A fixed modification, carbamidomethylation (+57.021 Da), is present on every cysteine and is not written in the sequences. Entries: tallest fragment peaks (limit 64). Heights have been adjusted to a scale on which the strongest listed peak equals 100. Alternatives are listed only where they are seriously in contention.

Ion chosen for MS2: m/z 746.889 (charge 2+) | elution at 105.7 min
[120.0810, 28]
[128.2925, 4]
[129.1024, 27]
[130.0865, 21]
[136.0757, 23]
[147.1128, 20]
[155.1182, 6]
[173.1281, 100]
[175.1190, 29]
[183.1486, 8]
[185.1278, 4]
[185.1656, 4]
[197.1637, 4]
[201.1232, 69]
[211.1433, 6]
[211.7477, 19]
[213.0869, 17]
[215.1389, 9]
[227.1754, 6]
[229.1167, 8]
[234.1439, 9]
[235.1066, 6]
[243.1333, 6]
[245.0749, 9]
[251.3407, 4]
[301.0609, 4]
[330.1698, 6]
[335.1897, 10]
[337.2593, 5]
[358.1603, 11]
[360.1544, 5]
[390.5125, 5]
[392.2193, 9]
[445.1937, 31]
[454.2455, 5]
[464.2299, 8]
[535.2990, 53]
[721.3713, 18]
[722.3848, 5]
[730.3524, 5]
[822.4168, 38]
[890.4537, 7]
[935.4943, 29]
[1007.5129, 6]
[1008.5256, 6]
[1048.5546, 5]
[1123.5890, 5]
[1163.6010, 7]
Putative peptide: SIEDILTGSIETSK
Assignment confidence: 99%
Chemical formula: C63H109N15O26
Share of listed intensity explained: 60%
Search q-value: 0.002
Measured neutral mass: 1491.763 Da
Residues the ladder does not order: S1-I2, G8-I10
Annotated peaks: {"129.1024": "y1-H2O", "130.0865": "y1-NH3", "147.1128": "y1", "173.1281": "a2", "201.1232": "b2", "215.1389": "internal-LT", "227.1754": "internal-IL", "229.1167": "internal-DI", "234.1439": "y2", "243.1333": "internal-IE", "245.0749": "internal-ED", "330.1698": "b3", "335.1897": "y3", "358.1603": "internal-IED", "445.1937": "b4", "464.2299": "y4", "721.3713": "y7", "822.4168": "y8", "935.4943": "y9", "1163.6010": "y11"}

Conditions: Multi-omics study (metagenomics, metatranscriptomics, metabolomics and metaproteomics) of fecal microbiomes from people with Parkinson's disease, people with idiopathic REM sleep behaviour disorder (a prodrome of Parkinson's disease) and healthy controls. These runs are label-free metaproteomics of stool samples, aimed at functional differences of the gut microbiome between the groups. Sample details: organism: human gut metagenome; material: feces; clinical group: idiopathic REM sleep behaviour disorder. Cleaved with trypsin. MS instrument: Q Exactive HF.